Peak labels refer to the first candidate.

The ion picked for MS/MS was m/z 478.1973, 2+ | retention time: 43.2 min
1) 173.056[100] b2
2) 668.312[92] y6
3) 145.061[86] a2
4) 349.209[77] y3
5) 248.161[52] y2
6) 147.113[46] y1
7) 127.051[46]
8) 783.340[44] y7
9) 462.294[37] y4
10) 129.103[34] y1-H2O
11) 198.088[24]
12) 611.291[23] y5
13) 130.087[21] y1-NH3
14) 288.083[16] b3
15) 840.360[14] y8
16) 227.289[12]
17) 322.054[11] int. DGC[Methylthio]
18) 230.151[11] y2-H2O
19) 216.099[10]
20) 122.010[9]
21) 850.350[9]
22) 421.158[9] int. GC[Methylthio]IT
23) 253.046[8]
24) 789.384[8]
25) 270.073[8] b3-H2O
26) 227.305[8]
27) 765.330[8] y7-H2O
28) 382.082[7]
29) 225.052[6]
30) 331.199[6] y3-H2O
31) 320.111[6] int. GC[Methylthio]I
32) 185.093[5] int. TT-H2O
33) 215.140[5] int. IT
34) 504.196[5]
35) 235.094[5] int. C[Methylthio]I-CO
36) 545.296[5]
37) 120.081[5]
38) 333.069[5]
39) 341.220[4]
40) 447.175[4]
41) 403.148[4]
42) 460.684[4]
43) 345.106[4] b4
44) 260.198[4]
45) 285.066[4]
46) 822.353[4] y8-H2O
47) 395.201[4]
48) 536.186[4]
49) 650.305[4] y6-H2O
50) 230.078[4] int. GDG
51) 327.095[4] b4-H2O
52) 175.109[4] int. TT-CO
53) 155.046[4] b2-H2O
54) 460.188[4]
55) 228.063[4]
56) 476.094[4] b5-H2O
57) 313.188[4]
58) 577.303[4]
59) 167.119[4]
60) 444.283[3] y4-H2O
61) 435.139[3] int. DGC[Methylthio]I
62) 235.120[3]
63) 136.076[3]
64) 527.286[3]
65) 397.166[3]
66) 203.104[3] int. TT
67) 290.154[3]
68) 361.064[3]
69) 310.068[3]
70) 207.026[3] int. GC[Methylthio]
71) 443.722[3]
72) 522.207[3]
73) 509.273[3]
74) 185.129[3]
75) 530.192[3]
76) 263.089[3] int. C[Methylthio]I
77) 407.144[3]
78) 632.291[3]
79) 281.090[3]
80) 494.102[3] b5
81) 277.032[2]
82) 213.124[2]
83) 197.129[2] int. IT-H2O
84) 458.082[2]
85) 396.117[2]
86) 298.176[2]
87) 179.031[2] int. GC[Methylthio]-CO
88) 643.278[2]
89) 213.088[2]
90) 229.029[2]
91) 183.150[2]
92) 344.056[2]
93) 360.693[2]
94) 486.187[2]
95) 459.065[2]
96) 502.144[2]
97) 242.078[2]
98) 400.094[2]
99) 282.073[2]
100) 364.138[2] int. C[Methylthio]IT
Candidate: DGDGC[Methylthio]ITTK
Estimated confidence: very high
Other possibilities: none found
PTMs: methylthio (MMTS) blocking on C5
Chemical formula: C36H62N10O16S2
Intensity explained: 72%
Bonds covered: 8 of 8
Measured neutral mass: 954.380 Da

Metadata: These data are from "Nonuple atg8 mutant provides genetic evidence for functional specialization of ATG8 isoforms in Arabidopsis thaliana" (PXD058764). This one is from Arabidopsis thaliana. The study tests whether the nine ATG8 isoforms of Arabidopsis thaliana have specialised functions, using a nonuple atg8 mutant complemented with single isoforms. Proximity labelling proteomics (TurboID fused to ATG8A or ATG8H, with TurboID alone as control) in seedlings under nitrogen starvation or control medium identifies isoform-specific interactors. Sample details: strain: Col-0; material: seedlings, 7-day-old; extract: streptavidin pull-down of biotinylated proteins, on-bead trypsin digest. The proteins underwent trypsin digestion. Instrument and fragmentation method: Orbitrap Exploris 480, HCD.